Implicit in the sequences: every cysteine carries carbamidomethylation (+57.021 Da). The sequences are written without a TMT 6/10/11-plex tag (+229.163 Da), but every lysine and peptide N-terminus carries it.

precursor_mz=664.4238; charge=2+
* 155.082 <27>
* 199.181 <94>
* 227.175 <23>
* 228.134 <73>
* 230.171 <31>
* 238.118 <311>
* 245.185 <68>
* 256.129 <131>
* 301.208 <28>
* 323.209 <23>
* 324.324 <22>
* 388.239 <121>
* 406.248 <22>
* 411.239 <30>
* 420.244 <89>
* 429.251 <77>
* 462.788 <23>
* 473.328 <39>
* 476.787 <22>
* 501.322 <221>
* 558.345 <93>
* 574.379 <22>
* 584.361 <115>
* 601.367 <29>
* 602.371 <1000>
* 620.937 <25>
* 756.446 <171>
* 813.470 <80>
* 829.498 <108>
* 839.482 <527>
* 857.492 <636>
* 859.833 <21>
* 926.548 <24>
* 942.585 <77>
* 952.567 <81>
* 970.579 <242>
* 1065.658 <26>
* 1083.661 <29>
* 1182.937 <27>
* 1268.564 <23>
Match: ASITPGTILII
Certainty: 99%
Alternatives: none close
Mods: only the fixed ones; Molecular formula: C59[13C]4H111N12[15N]O17; Theoretical neutral mass: 1326.8325 Da; Precursor mass error: +0.4 ppm; Bonds covered: 8 of 10; From protein: Large ribosomal subunit protein eL6 (RPL6, Q02878); Order not fixed by the main ion series: P5-G6
Peak labels: 602.371 (b4), 857.492 (b7), 839.482 (b7-H2O), 238.118 (TPG-H2O internal), 970.579 (b8), 501.322 (b3), 756.446 (b6), 256.129 (TPG internal), 388.239 (b2), 584.361 (b4-H2O), 829.498 (a7), 952.567 (b8-H2O), 942.585 (a8), 245.185 (y2), 473.328 (a3), 230.171 (tag ion), 1083.661 (b9), 301.208 (b1), 155.082 (PG internal), 1065.658 (b9-H2O), 227.175 (y2-H2O), 574.379 (a4)

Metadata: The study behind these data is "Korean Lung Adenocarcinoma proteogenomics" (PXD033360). organism=Homo sapiens. Sample details: material: lung tissue; clinical group: never-smoker lung adenocarcinoma without EGFR or ALK alteration; extract: tryptic peptides, high-pH reversed-phase fraction, global proteome; fraction: 12. The proteins were cleaved with trypsin. Instrument and fragmentation method: Q Exactive, HCD.